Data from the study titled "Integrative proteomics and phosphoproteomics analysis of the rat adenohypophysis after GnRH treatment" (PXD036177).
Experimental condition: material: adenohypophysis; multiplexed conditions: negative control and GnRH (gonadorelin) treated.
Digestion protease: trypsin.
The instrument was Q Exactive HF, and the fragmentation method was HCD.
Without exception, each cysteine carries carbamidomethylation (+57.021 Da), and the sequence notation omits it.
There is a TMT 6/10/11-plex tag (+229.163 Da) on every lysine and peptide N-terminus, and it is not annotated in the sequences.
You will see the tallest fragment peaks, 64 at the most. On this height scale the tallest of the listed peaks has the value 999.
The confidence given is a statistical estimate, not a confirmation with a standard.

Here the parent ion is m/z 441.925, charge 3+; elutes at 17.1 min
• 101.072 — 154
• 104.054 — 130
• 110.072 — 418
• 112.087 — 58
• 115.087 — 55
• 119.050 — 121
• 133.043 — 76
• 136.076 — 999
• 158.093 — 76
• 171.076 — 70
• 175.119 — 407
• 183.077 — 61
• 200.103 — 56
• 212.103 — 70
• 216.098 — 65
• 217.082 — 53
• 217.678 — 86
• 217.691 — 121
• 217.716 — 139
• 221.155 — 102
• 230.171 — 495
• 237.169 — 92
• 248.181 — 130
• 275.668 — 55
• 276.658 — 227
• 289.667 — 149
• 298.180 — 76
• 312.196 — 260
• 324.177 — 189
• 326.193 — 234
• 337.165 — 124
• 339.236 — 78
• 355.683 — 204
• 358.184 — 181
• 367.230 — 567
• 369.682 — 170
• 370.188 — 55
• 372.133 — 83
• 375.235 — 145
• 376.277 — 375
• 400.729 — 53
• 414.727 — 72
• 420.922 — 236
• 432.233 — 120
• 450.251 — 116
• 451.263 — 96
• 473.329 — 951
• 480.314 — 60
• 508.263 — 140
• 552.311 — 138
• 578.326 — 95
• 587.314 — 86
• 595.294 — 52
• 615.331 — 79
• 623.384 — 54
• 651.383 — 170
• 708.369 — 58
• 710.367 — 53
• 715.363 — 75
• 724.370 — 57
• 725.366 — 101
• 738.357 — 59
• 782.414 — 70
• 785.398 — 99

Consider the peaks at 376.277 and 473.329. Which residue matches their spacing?
The observed gap, 97.052, agrees with the residue mass of proline (P), 97.053.

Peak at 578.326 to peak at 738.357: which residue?
Delta = 160.031; match: cysteine (C) with carbamidomethylation (residue mass 160.031).

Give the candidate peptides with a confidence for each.
HPNCLPK, 95%

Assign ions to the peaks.
110.072 [immonium H], 133.043 [immonium C(cam)], 230.171 [cleaved tag], 237.169 [y2²⁺], 289.667 [b3²⁺], 339.236 [a1], 367.230 [b1], 369.682 [b4²⁺], 372.133 [int PNC], 376.277 [y1], 473.329 [y2], 578.326 [b3], 710.367 [a4], 738.357 [b4]

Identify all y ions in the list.
y1 and y2.

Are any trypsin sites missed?
No, none.

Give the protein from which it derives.
Phosphatidylinositol 4-phosphate 3-kinase C2 domain-containing subunit alpha (Pik3c2a, D3ZTF6), residues 906 to 912.

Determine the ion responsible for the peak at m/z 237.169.
The ion y2²⁺ accounts for m/z 237.169: the last 2 residues (PK), charge 2+.